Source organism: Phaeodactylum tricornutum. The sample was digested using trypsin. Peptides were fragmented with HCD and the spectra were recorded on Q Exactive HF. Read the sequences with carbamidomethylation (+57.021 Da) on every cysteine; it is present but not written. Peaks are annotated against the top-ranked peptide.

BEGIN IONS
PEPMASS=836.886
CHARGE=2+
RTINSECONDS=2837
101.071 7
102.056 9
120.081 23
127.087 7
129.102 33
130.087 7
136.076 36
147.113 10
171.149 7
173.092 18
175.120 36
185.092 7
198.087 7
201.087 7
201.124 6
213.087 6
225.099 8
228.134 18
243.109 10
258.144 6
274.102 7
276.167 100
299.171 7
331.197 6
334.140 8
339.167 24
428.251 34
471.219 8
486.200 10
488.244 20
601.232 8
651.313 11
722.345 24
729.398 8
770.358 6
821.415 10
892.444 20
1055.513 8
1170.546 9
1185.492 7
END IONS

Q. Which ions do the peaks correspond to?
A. {"175.120": "y1", "276.167": "y2", "488.244": "y4", "651.313": "y5", "722.345": "y6", "821.415": "y7", "892.444": "y8", "1055.513": "y9", "1170.546": "y10", "243.109": "b2", "471.219": "y4-17", "225.099": "b2-18", "339.167": "b3-17", "486.200": "b4-17", "601.232": "b5-17", "101.071": "a1", "185.092": "int. PD-28", "213.087": "int. PD", "228.134": "int. NL", "136.076": "Imm-Y"}

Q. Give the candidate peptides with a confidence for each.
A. QNLM[Oxidation]DYAVAYPDTR
Certainty: 0.99

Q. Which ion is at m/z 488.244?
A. m/z 488.244: y4, the last 4 residues (PDTR), charge 1+.